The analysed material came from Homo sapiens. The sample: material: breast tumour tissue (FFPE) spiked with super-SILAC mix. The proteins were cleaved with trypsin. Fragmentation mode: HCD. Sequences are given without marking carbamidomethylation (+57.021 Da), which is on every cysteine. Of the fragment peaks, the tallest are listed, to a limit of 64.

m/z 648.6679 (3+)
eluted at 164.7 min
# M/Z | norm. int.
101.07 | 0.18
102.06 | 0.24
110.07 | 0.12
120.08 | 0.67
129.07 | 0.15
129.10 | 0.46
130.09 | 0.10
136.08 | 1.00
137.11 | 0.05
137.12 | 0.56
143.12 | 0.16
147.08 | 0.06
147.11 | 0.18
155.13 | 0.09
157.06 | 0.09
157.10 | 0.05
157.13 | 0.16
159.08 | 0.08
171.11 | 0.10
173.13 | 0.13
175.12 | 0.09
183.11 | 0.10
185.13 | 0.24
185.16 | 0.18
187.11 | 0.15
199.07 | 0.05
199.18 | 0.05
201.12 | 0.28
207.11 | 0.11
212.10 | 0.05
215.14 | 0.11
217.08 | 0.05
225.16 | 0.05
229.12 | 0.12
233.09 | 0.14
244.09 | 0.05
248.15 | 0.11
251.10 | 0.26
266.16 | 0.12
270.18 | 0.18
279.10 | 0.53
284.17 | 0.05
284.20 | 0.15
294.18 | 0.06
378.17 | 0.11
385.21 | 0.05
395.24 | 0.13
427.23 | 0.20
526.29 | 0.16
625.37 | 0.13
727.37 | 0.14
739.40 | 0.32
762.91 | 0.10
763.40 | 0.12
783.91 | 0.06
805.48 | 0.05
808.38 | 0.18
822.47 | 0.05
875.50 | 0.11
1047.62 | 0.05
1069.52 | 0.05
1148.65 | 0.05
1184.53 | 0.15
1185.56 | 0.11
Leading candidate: YDVLGVIDSCKEAVTFK
Match probability: 99%
Mods: only the fixed ones
Calculated mass: 1942.9710 Da
Explained intensity: 40%
From protein: Membrane-associated guanylate kinase, WW and PDZ domain-containing protein 1 (MAGI1, Q96QZ7)
Location: 84-100
Species: Homo sapiens
Residues the ladder does not order: Y1-D2, G5-C10, K11-T15
What each peak is: 102.06 imm E, 120.08 imm F, 129.10 y1-H2O, 130.09 y1-NH3, 136.08 imm Y, 147.11 y1, 251.10 a2, 270.18 internal-VLG, 279.10 b2, 294.18 y2, 378.17 b3, 385.21 internal-DVLG, 727.37 y13++, 783.91 y14++, 822.47 y7